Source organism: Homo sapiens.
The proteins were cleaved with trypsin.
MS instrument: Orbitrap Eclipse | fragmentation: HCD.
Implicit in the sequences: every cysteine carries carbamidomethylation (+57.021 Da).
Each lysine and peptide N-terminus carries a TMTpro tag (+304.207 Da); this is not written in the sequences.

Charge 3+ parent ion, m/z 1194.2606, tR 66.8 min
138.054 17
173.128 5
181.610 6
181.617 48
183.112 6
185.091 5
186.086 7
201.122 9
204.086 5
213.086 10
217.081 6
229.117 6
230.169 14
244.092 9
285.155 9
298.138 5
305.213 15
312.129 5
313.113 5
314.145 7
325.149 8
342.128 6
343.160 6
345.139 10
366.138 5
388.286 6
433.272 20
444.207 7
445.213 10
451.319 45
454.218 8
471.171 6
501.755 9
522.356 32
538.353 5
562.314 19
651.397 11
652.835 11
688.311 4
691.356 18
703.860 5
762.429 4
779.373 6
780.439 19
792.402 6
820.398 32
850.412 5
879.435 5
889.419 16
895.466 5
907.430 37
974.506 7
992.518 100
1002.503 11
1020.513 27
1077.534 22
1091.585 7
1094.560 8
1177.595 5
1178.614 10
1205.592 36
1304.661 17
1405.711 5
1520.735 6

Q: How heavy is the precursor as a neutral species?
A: Subtract 1.00728 from the m/z and multiply the result by 3: 3579.760 Da.

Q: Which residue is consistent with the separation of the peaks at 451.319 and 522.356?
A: Observed difference: 71.037. Matching residue: alanine (A). Residue mass: 71.037.

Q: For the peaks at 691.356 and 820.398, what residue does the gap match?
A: The difference is 129.042, which corresponds to glutamate (E), residue mass 129.043.

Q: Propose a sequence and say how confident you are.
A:
#1 QEEESLGQVTDQVEVNAQNSVPDEEAK [firm, 99%]

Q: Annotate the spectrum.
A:
y6 992.518
y1 451.319
b5 907.430
b8 1205.592
y2 522.356
b4 820.398
b6 1020.513
b7 1077.534
b1 433.272
y4 780.439
b2 562.314
b3 691.356
b9 1304.661
b5-H2O 889.419
intact tag 305.213
b6-H2O 1002.503
y3 651.397
int(TDQ) 345.139
int(PD) 213.086
y8 1178.614
int(SL) 201.122
int(DQ) 244.092
int(GQV) 285.155
int(QVTD) 444.207
int(NAQ) 314.145
y7 1091.585
y6-H2O 974.506
int(GQ) 186.086
int(PDE) 342.128
a4 792.402
b11 1520.735
int(SL-H2O) 183.112
int(VE) 229.117
int(ES) 217.081
int(PDEE) 471.171
int(DQV) 343.160
int(PD-CO) 185.091
a8 1177.595
int(SL-CO) 173.128
y5 895.466
a5 879.435
b10 1405.711
y4-H2O 762.429

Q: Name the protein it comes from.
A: Caldesmon (CALD1, Q05682), residues 54 to 80.

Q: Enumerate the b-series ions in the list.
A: b1, b2, b3, b4, b5, b6, b7, b8, b9, b10 and b11.